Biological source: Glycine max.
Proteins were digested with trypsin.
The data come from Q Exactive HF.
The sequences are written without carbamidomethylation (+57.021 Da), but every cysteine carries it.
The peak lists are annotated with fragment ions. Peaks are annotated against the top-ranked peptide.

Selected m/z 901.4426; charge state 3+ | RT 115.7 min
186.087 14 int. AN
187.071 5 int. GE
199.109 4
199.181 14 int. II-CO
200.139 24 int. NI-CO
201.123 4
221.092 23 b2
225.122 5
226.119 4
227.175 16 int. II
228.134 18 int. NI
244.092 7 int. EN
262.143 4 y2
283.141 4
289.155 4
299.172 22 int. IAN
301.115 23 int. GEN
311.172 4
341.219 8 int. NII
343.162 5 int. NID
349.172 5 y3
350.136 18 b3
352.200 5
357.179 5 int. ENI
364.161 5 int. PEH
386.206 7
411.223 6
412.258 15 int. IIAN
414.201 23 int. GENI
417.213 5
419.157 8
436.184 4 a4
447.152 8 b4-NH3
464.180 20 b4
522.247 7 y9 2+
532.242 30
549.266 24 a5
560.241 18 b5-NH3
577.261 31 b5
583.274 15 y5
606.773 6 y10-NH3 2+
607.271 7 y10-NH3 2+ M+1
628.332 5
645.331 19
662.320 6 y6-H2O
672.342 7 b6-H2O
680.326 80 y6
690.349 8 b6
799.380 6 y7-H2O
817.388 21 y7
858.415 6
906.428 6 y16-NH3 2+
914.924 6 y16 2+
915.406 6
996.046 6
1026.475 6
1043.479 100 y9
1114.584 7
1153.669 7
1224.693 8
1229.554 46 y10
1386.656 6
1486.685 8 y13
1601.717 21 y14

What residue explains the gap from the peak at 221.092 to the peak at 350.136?
Measured gap 129.044 versus residue mass 129.043: a match to glutamate (E).

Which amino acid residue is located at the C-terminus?
The residue is lysine (K).

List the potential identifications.
YGENIIIANIDTGVWPEHPSFSDK
Confidence: secure
Alternatives: none close

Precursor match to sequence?
The error is +1.3 ppm relative to the theoretical m/z of 901.4414.

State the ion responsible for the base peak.
Peak m/z 1043.479 -> y9: the last 9 residues (PEHPSFSDK), charge 1+.